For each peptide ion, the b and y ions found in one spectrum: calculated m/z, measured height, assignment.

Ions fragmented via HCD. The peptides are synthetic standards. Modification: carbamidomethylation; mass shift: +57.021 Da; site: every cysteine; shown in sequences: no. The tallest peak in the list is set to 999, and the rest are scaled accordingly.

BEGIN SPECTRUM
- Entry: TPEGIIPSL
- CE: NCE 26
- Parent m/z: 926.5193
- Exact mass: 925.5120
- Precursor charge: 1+
|| m/z || intensidad || asignación ||
|| 199.108 || 13 || b2 ||
|| 219.134 || 5 || y2 ||
|| 316.187 || 131 || y3 ||
|| 328.150 || 18 || b3 ||
|| 385.172 || 58 || b4 ||
|| 429.271 || 119 || y4 ||
|| 498.256 || 501 || b5 ||
|| 599.376 || 4 || y6 ||
|| 611.340 || 999 || b6 ||
|| 708.393 || 21 || b7 ||
|| 728.419 || 5 || y7 ||
|| 795.425 || 22 || b8 ||
|| 825.472 || 10 || y8 ||
END SPECTRUM

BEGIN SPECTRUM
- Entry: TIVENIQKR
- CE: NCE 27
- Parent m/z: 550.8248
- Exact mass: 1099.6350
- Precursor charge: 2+
|| m/z || intensidad || asignación ||
|| 175.119 || 79 || y1 ||
|| 215.139 || 478 || b2 ||
|| 303.214 || 40 || y2 ||
|| 314.207 || 88 || b3 ||
|| 329.703 || 27 || y5^2+ ||
|| 394.225 || 61 || y6^2+ ||
|| 431.272 || 78 || y3 ||
|| 443.250 || 29 || b4 ||
|| 443.759 || 699 || y7^2+ ||
|| 500.301 || 102 || y8^2+ ||
|| 544.357 || 68 || y4 ||
|| 557.293 || 16 || b5 ||
|| 658.399 || 247 || y5 ||
|| 670.377 || 16 || b6 ||
|| 787.442 || 485 || y6 ||
|| 798.436 || 9 || b7 ||
|| 886.510 || 999 || y7 ||
|| 999.595 || 9 || y8 ||
END SPECTRUM

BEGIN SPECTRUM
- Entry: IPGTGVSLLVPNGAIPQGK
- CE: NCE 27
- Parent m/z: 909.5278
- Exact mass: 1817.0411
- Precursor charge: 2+
|| m/z || intensidad || asignación ||
|| 147.113 || 21 || y1 ||
|| 204.134 || 46 || y2 ||
|| 211.144 || 43 || b2 ||
|| 369.213 || 28 || b4 ||
|| 429.246 || 999 || y4 ||
|| 525.303 || 104 || b6 ||
|| 542.330 || 52 || y5 ||
|| 612.335 || 69 || b7 ||
|| 670.388 || 44 || y7 ||
|| 725.419 || 149 || b8 ||
|| 725.425 || 149 || y15^2+ ||
|| 838.503 || 129 || b9 ||
|| 852.986 || 150 || y18^2+ ||
|| 881.484 || 592 || y9 ||
|| 937.572 || 412 || b10 ||
|| 980.552 || 174 || y10 ||
|| 1093.636 || 106 || y11 ||
|| 1206.720 || 40 || y12 ||
|| 1276.726 || 66 || b14 ||
|| 1293.753 || 147 || y13 ||
|| 1389.810 || 192 || b15 ||
|| 1392.821 || 33 || y14 ||
|| 1607.911 || 36 || y17 ||
END SPECTRUM

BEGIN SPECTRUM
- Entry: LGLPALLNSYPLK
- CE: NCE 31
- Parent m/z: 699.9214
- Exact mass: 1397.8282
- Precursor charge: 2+
|| m/z || intensidad || asignación ||
|| 147.113 || 99 || y1 ||
|| 171.113 || 89 || b2 ||
|| 260.197 || 39 || y2 ||
|| 284.197 || 73 || b3 ||
|| 357.250 || 195 || y3 ||
|| 452.287 || 40 || b5 ||
|| 520.313 || 43 || y4 ||
|| 558.327 || 999 || y10^2+ ||
|| 565.371 || 20 || b6 ||
|| 607.345 || 52 || y5 ||
|| 614.869 || 36 || y11^2+ ||
|| 721.388 || 154 || y6 ||
|| 834.472 || 194 || y7 ||
|| 947.556 || 213 || y8 ||
|| 1018.593 || 135 || y9 ||
|| 1115.646 || 476 || y10 ||
END SPECTRUM

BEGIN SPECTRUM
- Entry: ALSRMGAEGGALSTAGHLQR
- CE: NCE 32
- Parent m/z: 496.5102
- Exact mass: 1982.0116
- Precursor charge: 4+
|| m/z || intensidad || asignación ||
|| 175.119 || 294 || y1 ||
|| 185.128 || 770 || b2 ||
|| 277.164 || 90 || y4^2+ ||
|| 303.178 || 244 || y2 ||
|| 305.675 || 115 || y5^2+ ||
|| 391.717 || 454 || y7^2+ ||
|| 416.262 || 251 || y3 ||
|| 428.262 || 110 || b4 ||
|| 435.233 || 961 || y8^2+ ||
|| 491.775 || 400 || y9^2+ ||
|| 553.320 || 297 || y4 ||
|| 555.804 || 101 || y11^2+ ||
|| 584.315 || 330 || y12^2+ ||
|| 600.304 || 636 || y18^3+ ||
|| 601.303 || 79 || b13^2+ ||
|| 610.342 || 966 || y5 ||
|| 616.324 || 233 || b6 ||
|| 637.999 || 118 || y19^3+ ||
|| 681.379 || 633 || y6 ||
|| 687.361 || 430 || b7 ||
|| 782.427 || 620 || y7 ||
|| 869.459 || 999 || y8 ||
|| 930.446 || 412 || b10 ||
END SPECTRUM

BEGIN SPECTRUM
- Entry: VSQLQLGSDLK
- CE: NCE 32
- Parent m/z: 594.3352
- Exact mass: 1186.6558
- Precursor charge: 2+
|| m/z || intensidad || asignación ||
|| 147.113 || 349 || y1 ||
|| 187.108 || 245 || b2 ||
|| 260.197 || 467 || y2 ||
|| 315.166 || 385 || b3 ||
|| 375.224 || 94 || y3 ||
|| 380.714 || 26 || y7^2+ ||
|| 428.250 || 215 || b4 ||
|| 437.256 || 33 || y8^2+ ||
|| 462.256 || 153 || y4 ||
|| 501.285 || 121 || y9^2+ ||
|| 519.277 || 999 || y5 ||
|| 544.801 || 97 || y10^2+ ||
|| 556.309 || 90 || b5 ||
|| 632.361 || 956 || y6 ||
|| 669.393 || 40 || b6 ||
|| 760.420 || 648 || y7 ||
|| 873.504 || 888 || y8 ||
|| 1001.563 || 214 || y9 ||
|| 1088.595 || 301 || y10 ||
END SPECTRUM

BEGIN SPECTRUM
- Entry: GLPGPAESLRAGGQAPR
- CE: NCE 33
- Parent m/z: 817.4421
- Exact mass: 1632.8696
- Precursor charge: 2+
|| m/z || intensidad || asignación ||
|| 171.113 || 18 || b2 ||
|| 175.119 || 126 || y1 ||
|| 272.172 || 135 || y2 ||
|| 343.209 || 26 || y3 ||
|| 506.786 || 217 || y10^2+ ||
|| 585.310 || 87 || y6 ||
|| 655.352 || 112 || y13^2+ ||
|| 656.347 || 160 || y7 ||
|| 683.863 || 22 || y14^2+ ||
|| 732.389 || 999 || y15^2+ ||
|| 788.931 || 19 || y16^2+ ||
|| 978.537 || 51 || b10 ||
|| 1291.675 || 25 || b14 ||
|| 1362.712 || 47 || b15 ||
END SPECTRUM

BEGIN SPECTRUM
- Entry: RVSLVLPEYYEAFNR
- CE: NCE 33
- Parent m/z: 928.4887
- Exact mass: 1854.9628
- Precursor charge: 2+
|| m/z || intensidad || asignación ||
|| 175.119 || 696 || y1 ||
|| 256.177 || 94 || b2 ||
|| 289.162 || 126 || y2 ||
|| 343.209 || 76 || b3 ||
|| 436.230 || 78 || y3 ||
|| 447.774 || 65 || b8^2+ ||
|| 456.293 || 108 || b4 ||
|| 507.267 || 893 || y4 ||
|| 529.306 || 90 || b9^2+ ||
|| 555.361 || 334 || b5 ||
|| 594.770 || 40 || y9^2+ ||
|| 610.837 || 73 || b10^2+ ||
|| 636.310 || 41 || y5 ||
|| 668.445 || 897 || b6 ||
|| 675.359 || 55 || b11^2+ ||
|| 710.877 || 32 || b12^2+ ||
|| 799.373 || 102 || y6 ||
|| 894.541 || 616 || b8 ||
|| 962.437 || 477 || y7 ||
|| 1057.604 || 327 || b9 ||
|| 1091.479 || 60 || y8 ||
|| 1188.532 || 999 || y9 ||
|| 1220.667 || 171 || b10 ||
|| 1301.616 || 397 || y10 ||
|| 1349.710 || 519 || b11 ||
|| 1400.684 || 166 || y11 ||
|| 1420.747 || 202 || b12 ||
|| 1513.769 || 69 || y12 ||
|| 1567.816 || 98 || b13 ||
|| 1600.801 || 228 || y13 ||
|| 1681.858 || 194 || b14 ||
|| 1699.869 || 258 || y14 ||
END SPECTRUM

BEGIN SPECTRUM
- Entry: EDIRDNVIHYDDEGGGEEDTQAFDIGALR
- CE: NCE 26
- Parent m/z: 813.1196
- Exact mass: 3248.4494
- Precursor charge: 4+
|| m/z || intensidad || asignación ||
|| 175.119 || 150 || y1 ||
|| 245.077 || 80 || b2 ||
|| 288.203 || 74 || y2 ||
|| 416.262 || 415 || y4 ||
|| 529.346 || 410 || y5 ||
|| 644.373 || 458 || y6 ||
|| 743.334 || 144 || b6 ||
|| 753.981 || 516 || b20^3+ ||
|| 791.441 || 934 || y7 ||
|| 807.855 || 159 || b13^2+ ||
|| 820.346 || 174 || b22^3+ ||
|| 836.366 || 144 || b14^2+ ||
|| 862.478 || 999 || y8 ||
|| 864.877 || 324 || b15^2+ ||
|| 893.387 || 300 || b16^2+ ||
|| 955.484 || 140 || b8 ||
|| 957.909 || 791 || b17^2+ ||
|| 990.537 || 153 || y9 ||
|| 1022.430 || 748 || b18^2+ ||
|| 1079.943 || 631 || b19^2+ ||
|| 1130.467 || 224 || b20^2+ ||
|| 1194.497 || 295 || b21^2+ ||
|| 1230.015 || 134 || b22^2+ ||
|| 1361.063 || 174 || b24^2+ ||
END SPECTRUM

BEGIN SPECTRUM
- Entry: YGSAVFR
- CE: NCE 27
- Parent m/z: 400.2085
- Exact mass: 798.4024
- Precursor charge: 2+
|| m/z || intensidad || asignación ||
|| 175.119 || 69 || y1 ||
|| 221.092 || 226 || b2 ||
|| 246.650 || 2 || y4^2+ ||
|| 290.166 || 6 || y5^2+ ||
|| 308.124 || 47 || b3 ||
|| 322.187 || 108 || y2 ||
|| 379.161 || 9 || b4 ||
|| 421.256 || 207 || y3 ||
|| 492.293 || 184 || y4 ||
|| 579.325 || 531 || y5 ||
|| 636.346 || 999 || y6 ||
END SPECTRUM

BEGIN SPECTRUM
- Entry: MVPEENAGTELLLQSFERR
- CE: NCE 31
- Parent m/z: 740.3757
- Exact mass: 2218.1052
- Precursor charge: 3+
|| m/z || intensidad || asignación ||
|| 166.114 || 25 || y2^2+ ||
|| 175.119 || 30 || y1 ||
|| 231.116 || 92 || b2 ||
|| 331.220 || 25 || y2 ||
|| 468.257 || 6 || y7^2+ ||
|| 581.341 || 27 || y9^2+ ||
|| 645.862 || 12 || y10^2+ ||
|| 696.386 || 25 || y11^2+ ||
|| 724.896 || 197 || y12^2+ ||
|| 760.415 || 126 || y13^2+ ||
|| 817.436 || 200 || y14^2+ ||
|| 881.958 || 494 || y15^2+ ||
|| 946.479 || 309 || y16^2+ ||
|| 995.005 || 999 || y17^2+ ||
|| 1044.540 || 11 || y18^2+ ||
END SPECTRUM

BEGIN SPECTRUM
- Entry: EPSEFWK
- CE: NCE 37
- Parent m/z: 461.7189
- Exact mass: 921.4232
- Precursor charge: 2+
|| m/z || intensidad || asignación ||
|| 147.113 || 700 || y1 ||
|| 227.103 || 19 || b2 ||
|| 314.135 || 48 || b3 ||
|| 333.192 || 999 || y2 ||
|| 480.261 || 434 || y3 ||
|| 609.303 || 105 || y4 ||
|| 696.335 || 363 || y5 ||
|| 793.388 || 18 || y6 ||
END SPECTRUM

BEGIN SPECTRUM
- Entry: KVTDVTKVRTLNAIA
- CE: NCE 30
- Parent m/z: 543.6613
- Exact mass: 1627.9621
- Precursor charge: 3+
|| m/z || intensidad || asignación ||
|| 203.139 || 140 || y2 ||
|| 228.171 || 13 || b2 ||
|| 322.684 || 7 || b6^2+ ||
|| 329.218 || 9 || b3 ||
|| 444.245 || 39 || b4 ||
|| 514.317 || 12 || b9^2+ ||
|| 543.314 || 245 || b5 ||
|| 621.382 || 36 || b11^2+ ||
|| 644.361 || 16 || b6 ||
|| 678.404 || 195 || b12^2+ ||
|| 701.407 || 28 || y13^2+ ||
|| 713.922 || 999 || b13^2+ ||
|| 750.941 || 16 || y14^2+ ||
|| 772.456 || 9 || b7 ||
END SPECTRUM